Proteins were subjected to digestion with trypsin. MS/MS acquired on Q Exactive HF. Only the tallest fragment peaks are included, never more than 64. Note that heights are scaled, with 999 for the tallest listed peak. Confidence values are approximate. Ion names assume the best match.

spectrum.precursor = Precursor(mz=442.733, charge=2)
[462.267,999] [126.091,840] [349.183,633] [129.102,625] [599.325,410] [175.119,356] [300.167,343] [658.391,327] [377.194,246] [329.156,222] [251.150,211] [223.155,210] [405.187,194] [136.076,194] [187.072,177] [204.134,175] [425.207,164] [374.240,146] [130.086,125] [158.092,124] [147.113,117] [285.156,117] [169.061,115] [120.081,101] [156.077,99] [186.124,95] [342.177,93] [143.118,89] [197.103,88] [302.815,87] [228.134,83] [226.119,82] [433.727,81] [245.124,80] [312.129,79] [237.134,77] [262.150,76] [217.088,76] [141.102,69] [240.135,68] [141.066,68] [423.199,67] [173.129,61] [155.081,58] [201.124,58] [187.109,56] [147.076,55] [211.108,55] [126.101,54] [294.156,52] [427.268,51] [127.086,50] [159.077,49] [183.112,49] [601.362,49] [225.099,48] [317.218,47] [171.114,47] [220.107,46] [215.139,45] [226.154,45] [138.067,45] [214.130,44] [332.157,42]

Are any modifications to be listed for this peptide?
No, none.

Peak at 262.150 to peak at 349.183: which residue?
gap=87.033; residue=serine (S); residue mass=87.032

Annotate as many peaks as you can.
462.267	y_4+
349.183	y_3+
599.325	y_5+
175.119	y_1+
300.167	y_5++
405.187	b_4-H2O+
187.072	b_2+
158.092	y_1-NH3+
169.061	b_2-H2O+
433.727	prec-H2O++
245.124	y_2-NH3+
262.150	y_2+
423.199	b_4+
294.156	internal GVH
159.077	a_2+
332.157	y_3-NH3+

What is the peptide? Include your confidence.
EGVHLSSR (0.98)

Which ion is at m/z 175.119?
Ion: y_1+. m/z: 175.119. Corresponds to the last residue (R), charge 1+.

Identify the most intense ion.
The peak at m/z 462.267 comes from y_4+, that is, the last 4 residues (LSSR), charge 1+.

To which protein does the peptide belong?
Large ribosomal subunit protein uL22 (ALT_7837, A0AAN4PQ00, Aspergillus lentulus), residues 224 to 231; it is shared, with other genes numbering 2.